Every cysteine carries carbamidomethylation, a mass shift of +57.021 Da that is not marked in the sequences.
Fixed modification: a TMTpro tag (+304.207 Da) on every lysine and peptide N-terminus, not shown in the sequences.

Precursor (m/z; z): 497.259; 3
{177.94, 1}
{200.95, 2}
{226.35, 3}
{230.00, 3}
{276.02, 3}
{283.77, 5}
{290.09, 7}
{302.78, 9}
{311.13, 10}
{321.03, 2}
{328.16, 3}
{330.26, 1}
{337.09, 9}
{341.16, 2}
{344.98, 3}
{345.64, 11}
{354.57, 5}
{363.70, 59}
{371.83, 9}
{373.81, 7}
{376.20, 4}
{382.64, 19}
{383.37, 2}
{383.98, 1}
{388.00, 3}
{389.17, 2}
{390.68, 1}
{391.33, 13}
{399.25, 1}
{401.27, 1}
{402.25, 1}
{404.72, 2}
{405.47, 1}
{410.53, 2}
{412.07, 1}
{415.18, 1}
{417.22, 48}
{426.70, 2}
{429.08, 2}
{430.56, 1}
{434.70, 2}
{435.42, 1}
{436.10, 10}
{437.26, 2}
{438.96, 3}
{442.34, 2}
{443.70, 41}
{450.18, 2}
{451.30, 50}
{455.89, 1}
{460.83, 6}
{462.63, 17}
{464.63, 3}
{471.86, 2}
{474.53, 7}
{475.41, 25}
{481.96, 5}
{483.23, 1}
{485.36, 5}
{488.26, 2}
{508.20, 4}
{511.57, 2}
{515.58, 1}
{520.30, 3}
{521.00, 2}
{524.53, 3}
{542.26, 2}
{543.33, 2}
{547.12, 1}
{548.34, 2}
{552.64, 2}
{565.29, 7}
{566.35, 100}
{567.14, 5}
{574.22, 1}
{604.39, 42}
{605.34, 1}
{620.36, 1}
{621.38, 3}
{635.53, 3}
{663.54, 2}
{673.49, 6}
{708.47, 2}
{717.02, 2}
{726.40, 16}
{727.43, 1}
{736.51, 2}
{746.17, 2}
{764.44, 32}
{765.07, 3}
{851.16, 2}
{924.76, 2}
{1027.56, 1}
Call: AVECCDK - very high
Calculated monoisotopic mass: 1488.7562 Da
Protein match: Peptidyl-prolyl cis-trans isomerase FKBP5 (FKBP5, Q13451)
Species: Homo sapiens
Measured neutral mass: 1488.755 Da
Order not fixed by the main ion series: none
Assignments:
- y2+, 566.35
- y3++, 363.70
- y1+, 451.30
- b3+, 604.39
- y4++, 443.70
- b4+, 764.44
- b2+, 475.41
- b4++, 382.64
- b5++, 462.63
- y3+, 726.40
- b3++, 302.78
- b4-H2O++, 373.81
- y2++, 283.77
- y5++, 508.20
- b1+, 376.20
- b6++, 520.30
- y1++, 226.35
- y2-H2O+, 548.34
- b3+ isotope, 605.34
- y3+ isotope, 727.43

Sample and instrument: The sample was taken from Homo sapiens. Experimental condition: strain: HEK293T; material: cell lysate, soluble fraction after heating; treatment: thermal gradient 42-62 °C (PISA); fraction: 2. The protein sample was treated with trypsin for digestion. Acquisition: CID on Orbitrap Eclipse. Fragment tolerance: 0.5 m/z.